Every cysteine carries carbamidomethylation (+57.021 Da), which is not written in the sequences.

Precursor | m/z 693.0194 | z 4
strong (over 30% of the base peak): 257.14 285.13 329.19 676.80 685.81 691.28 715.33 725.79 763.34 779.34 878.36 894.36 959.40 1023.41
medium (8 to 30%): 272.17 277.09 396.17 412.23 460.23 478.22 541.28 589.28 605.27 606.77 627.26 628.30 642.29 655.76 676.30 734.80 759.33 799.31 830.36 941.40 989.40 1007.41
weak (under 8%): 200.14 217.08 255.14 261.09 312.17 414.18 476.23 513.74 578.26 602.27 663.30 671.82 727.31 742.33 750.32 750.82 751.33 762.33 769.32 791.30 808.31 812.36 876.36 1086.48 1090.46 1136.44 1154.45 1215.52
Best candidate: HFES[Phospho]TGRASAEGASM[Oxidation]M[Oxidation]EDSSEMGPR
Match confidence: uncertain
Could also be: HFESTGRAS[Phospho]AEGASM[Oxidation]M[Oxidation]EDSSEMGPR [outside chance]; HFEST[Phospho]GRASAEGASM[Oxidation]M[Oxidation]EDSSEMGPR [outside chance]
What each peak is (best match): internal-SE 217.08 | y2-NH3 255.14 | a2 257.14 | internal-EM 261.09 | y2 272.17 | internal-M[Oxidation]E 277.09 | b2 285.13 | y3-NH3 312.17 | y3 329.19 | b3-H2O 396.17 | b3 414.18 | y4 460.23 | b9-H3PO4²⁺ 478.22 | b10-H3PO4²⁺ 513.74 | b11-H3PO4²⁺ 578.26 | y5 589.28 | b12-H3PO4²⁺ 606.77 | b11²⁺ 627.26 | b13-H3PO4²⁺ 642.29 | b12²⁺ 655.76 | y6 676.30 | b14-H3PO4²⁺ 685.81 | b13²⁺ 691.28 | b14-H2O²⁺ 725.79 | b14²⁺ 734.80 | b15-H3PO4²⁺ 759.33 | y7 763.34 | b15-H2O²⁺ 799.31 | b15²⁺ 808.31 | y8 878.36 | y9-H2O 989.40 | y9 1007.41 | y10-CH4SO 1090.46 | y10-H2O 1136.44 | y10 1154.45

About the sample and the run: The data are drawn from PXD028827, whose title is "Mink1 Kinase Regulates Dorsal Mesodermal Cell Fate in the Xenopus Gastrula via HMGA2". The specimen is from Xenopus tropicalis. Sample details: material: whole embryo lysate, soluble fraction; genotype: mink1 crispant; treatment: Cas9 with mink1 sgRNA injection; time: stage 12. The instrument used was LTQ Orbitrap Elite.